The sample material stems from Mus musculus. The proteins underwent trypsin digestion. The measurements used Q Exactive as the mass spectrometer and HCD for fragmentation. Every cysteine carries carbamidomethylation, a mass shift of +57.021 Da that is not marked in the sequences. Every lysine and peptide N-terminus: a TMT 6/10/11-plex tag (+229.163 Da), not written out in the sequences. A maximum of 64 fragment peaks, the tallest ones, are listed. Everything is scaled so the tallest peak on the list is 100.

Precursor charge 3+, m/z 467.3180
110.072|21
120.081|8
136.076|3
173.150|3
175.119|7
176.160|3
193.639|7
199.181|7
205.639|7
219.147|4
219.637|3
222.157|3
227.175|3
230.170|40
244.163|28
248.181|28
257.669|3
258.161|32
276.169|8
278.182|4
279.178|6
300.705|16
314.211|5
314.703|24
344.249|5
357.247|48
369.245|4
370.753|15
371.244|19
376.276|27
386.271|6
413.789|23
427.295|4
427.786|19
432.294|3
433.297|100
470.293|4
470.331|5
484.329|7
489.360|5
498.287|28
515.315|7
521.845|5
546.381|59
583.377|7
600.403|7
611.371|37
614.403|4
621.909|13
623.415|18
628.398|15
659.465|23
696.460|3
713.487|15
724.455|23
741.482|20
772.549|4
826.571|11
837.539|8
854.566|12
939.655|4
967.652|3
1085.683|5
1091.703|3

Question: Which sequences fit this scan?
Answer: RELILLGK
Chance of being right: 99%
Close rivals: none found

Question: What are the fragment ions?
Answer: y1 (376.276), y2 (433.297), y3 (546.381), y4 (659.465), y5 (772.549), b1 (386.271), b1++ (193.639), b2 (515.315), b2++ (258.161), b3 (628.398), b3++ (314.703), b4 (741.482), b4++ (371.244), b5 (854.566), b5++ (427.786), b6 (967.652), b6++ (484.329), b2-NH3 (498.287), b3-NH3 (611.371), b4-NH3 (724.455), b5-NH3 (837.539), a3 (600.403), a4 (713.487), a5 (826.571), a6 (939.655), int. LI-CO (199.181), int. LI (227.175), tag ion (230.170)

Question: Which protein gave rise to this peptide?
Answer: Transcription factor A, mitochondrial (Tfam, P40630), residues 146 to 153.

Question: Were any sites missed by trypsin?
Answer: 1 in total, after R1.

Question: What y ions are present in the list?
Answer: y1, y2, y3, y4 and y5.

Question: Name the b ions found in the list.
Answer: b1, b2, b3, b4, b5 and b6.